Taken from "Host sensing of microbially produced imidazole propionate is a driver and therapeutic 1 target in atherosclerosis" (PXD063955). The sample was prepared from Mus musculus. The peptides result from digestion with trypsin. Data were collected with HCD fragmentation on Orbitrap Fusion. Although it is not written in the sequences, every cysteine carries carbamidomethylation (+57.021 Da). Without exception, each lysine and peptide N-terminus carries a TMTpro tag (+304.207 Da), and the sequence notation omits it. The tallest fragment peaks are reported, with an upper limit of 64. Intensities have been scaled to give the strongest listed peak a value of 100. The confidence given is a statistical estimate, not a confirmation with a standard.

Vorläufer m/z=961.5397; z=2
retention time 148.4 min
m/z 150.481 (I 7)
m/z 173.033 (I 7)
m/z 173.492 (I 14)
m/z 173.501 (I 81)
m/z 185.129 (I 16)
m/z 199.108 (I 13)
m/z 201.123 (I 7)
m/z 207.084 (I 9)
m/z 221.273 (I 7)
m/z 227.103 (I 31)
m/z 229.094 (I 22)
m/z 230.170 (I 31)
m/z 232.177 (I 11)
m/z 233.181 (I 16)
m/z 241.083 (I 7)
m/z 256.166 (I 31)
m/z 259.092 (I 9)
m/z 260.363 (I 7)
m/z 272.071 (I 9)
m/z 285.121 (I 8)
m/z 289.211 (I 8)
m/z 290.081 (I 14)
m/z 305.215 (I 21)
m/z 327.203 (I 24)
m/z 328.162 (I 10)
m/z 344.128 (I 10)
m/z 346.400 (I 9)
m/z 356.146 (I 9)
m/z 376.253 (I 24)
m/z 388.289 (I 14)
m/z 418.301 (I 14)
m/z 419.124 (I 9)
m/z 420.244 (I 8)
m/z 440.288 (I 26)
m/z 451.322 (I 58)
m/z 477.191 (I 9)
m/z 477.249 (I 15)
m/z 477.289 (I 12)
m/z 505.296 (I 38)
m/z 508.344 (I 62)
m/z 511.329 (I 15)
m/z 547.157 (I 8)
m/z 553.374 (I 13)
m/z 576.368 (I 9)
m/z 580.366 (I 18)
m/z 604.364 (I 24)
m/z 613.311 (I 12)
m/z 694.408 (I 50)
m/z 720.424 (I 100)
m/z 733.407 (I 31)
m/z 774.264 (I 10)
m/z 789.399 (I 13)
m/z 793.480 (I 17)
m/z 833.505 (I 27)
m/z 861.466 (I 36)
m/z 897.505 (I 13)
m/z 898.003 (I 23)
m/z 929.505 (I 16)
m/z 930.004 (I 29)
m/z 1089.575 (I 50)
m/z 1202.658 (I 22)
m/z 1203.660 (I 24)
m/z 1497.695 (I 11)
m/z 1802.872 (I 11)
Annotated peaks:
451.322 → y1+
508.344 → y2+
720.424 → y4+
833.505 → y5+
376.253 → b1+
505.296 → b2+
604.364 → b3+
733.407 → b4+
861.466 → b5+
1089.575 → b7+
1202.658 → b8+
576.368 → a3+
305.215 → whole tag
1203.660 → b8+ isotope
Top candidate: AEVEQVELPDGK
Conf.: 0.99
Chemical formula: C72[13C]14H142N16[15N]4O28
Calculated monoisotopic mass: 1921.0654 Da
Mass error: -0.3 ppm
Bonds covered: 9 of 11
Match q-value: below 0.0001
Source protein: RNA-binding protein 28 (Rbm28, Q8CGC6)
Organism: Mus musculus
Order taken from the database: V6-E7, P9-D10